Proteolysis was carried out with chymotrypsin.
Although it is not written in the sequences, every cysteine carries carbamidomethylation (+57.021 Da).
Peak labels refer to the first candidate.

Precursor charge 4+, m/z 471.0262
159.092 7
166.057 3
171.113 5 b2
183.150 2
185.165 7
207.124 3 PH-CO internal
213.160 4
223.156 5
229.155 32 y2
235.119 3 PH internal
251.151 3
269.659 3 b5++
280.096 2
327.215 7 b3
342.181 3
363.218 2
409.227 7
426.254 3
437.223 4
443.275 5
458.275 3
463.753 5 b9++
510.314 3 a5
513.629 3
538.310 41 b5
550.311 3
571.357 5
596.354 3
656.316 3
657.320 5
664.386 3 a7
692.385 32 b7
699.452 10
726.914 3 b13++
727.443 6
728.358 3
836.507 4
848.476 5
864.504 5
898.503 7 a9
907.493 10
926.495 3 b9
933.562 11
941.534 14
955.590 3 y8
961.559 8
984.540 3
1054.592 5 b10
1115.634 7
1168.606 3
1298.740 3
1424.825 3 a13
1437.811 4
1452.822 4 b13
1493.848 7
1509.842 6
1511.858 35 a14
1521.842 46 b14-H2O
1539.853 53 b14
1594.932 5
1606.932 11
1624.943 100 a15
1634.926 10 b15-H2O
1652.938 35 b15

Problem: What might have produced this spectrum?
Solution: AVRPNPGPHKLRESLPL
Confidence in the match: 99%
Lower-ranked matches: n/a

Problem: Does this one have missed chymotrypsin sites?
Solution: 1; cleavage was missed after L11.

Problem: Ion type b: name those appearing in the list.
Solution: b2, b3, b5, b7, b9, b10, b13, b14 and b15.